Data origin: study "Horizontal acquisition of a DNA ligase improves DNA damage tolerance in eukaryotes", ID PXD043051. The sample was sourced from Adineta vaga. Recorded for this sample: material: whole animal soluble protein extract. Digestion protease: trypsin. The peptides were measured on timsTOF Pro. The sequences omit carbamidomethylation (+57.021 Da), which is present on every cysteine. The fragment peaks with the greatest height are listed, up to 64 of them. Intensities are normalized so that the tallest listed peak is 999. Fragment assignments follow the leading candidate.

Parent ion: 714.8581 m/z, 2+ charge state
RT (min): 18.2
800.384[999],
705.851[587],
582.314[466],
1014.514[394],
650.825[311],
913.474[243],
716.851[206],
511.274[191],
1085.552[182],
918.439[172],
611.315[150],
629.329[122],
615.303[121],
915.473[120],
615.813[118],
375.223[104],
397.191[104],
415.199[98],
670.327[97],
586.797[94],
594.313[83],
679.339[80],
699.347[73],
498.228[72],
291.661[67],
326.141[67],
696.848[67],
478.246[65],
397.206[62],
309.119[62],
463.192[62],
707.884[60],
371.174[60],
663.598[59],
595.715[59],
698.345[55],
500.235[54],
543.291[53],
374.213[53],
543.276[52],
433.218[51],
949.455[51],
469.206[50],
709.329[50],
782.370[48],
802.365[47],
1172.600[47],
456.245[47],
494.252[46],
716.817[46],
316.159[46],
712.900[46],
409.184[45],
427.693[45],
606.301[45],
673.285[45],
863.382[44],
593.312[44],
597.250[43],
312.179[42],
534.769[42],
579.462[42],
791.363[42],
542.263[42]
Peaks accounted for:
b5-H2O	326.141
y4	374.213
b6-H2O	397.191
b6	415.199
y5-NH3	494.252
b7-H2O	498.228
y5	511.274
y11-NH3(2+)	534.769
y11(2+)	543.276
y6	582.314
y12(2+)	586.797
y13-H2O(2+)	606.301
b8-H2O	611.315
y13(2+)	615.303
b8	629.329
y14(2+)	650.825
y15-H2O(2+)	670.327
y15(2+)	679.339
b9-H2O	698.345
parent-H2O(2+)	705.851
y8-H2O	782.370
y8	800.384
y9	913.474
b11	918.439
y10	1014.514
y11	1085.552
y12	1172.600
Best hit: AGAGSATLSMAHAGAR
Chance of being right: 0.99
Not ruled out: none in contention
Calculated monoisotopic mass: 1427.6939 Da
Precursor error: +5.4 ppm
Cleavages seen: 11 of 15
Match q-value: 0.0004